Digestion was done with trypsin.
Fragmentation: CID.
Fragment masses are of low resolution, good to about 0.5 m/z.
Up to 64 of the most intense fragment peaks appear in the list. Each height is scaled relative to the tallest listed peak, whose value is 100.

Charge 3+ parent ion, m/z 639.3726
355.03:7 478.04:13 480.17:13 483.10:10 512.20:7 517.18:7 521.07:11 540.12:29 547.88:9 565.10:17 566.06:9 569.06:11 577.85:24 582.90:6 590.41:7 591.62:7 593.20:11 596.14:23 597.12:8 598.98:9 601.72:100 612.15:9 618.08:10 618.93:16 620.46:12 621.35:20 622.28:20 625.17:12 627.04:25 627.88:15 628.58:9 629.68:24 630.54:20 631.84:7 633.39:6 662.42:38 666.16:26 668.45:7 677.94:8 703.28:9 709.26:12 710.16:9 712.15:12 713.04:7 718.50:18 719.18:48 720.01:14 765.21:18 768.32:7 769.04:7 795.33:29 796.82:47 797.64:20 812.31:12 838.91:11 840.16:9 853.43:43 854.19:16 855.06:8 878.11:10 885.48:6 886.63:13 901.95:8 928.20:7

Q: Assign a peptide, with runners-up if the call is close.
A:
- LPLGVIGSPLEMILQHAK, probability 0.99

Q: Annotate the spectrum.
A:
mz,ion
483.10,y4+
590.41,y10++
662.42,y12++
719.18,y13++
768.32,y14++
796.82,y15++
853.43,y16++
901.95,y17++
601.72,y17+++
480.17,b5+
885.48,b17++

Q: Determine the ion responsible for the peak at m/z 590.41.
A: The annotation at m/z 590.41 is y10++, which stands for the last 10 residues (PLEMILQHAK), charge 2+.

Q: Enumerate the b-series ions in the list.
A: b5 and b17.